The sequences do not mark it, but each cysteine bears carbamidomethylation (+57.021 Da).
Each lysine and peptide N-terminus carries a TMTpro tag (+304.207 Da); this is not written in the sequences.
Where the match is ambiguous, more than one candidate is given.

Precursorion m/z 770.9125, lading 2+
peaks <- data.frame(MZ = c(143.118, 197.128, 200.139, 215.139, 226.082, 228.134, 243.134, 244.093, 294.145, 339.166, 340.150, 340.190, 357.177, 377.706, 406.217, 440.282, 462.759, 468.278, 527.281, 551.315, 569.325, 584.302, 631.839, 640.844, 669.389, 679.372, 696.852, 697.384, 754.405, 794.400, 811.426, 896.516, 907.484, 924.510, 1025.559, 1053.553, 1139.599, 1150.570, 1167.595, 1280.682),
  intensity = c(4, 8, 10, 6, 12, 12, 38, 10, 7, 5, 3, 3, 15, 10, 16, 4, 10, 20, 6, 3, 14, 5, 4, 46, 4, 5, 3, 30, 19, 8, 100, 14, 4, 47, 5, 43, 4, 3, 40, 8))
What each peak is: b1+ +Y (468.278), b2+ +T (569.325), b3+ +Q (697.384), b4+ +G (754.405), b5+ +G (811.426), b6+ +L (924.510), b7+ +E (1053.553), b8+ +N (1167.595), b9+ +L (1280.682), y2-H2O+ (243.134), b2-H2O+ (551.315), b3-H2O+ (679.372), b5-NH3+ (794.400), b6-NH3+ (907.484), b8-NH3+ (1150.570), a1+ (440.282), a3+ (669.389), a6+ (896.516), a7+ (1025.559), a8+ (1139.599), internal NL-CO (200.139), internal EN-H2O (226.082), internal NL (228.134), internal EN (244.093), internal LEN-H2O (339.166), internal LEN (357.177)
ID: YTQGGLENLEL
Confidence in the match: firm, 99%
PTMs: only the fixed ones; Calculated monoisotopic mass: 1539.8105 Da; Mass error: -0.1 ppm; Matched intensity: 78%; Species: Mus musculus

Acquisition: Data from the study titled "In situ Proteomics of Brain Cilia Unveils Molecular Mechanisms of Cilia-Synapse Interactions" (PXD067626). Taxonomy: Mus musculus. Sample details: extract: streptavidin-enriched biotinylated proteins; fraction: fraction 3. The peptides come from proteins digested with trypsin. Fragmentation: HCD.